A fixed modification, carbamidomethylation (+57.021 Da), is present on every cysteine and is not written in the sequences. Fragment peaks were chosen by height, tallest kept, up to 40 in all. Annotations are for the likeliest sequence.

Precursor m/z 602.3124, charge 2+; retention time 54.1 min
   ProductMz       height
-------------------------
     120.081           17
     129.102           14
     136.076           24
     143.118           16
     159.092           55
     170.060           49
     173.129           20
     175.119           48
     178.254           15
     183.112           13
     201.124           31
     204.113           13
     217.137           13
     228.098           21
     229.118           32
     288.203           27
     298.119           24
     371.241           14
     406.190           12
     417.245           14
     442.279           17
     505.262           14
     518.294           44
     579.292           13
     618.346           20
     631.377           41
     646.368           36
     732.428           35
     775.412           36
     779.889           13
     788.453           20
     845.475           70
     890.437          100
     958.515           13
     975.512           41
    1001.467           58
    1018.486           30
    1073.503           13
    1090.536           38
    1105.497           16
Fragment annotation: y(1) +R = 175.12, y(2) +I = 288.20, y(3) +E = 417.25, y(4) +T = 518.29, y(5) +L = 631.38, y(6) +T = 732.43, y(8) +EN = 975.51, y(9) +D = 1090.54, b(2) +LD = 229.12, y(9)-NH3 = 1073.50, a(2) = 201.12
Assignment: LDENTLTEIR (prob. 0.99)
Theoretical neutral mass: 1202.6143 Da; Precursor mass error: -3.3 ppm; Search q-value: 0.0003; Order not shown by the fragments: E3-N4
Looks chimeric with: WQDEGFAPVR (2+), giving y(3) = 371.24, y(4) = 442.28, y(6) = 646.37, y(7) = 775.41, y(8) = 890.44

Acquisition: Species: Moorella thermoacetica ATCC 39073. Conditions of this sample: strain: ATCC 39073. Proteins were proteolysed with trypsin. Instrument: Orbitrap Fusion Lumos (fragmentation by HCD).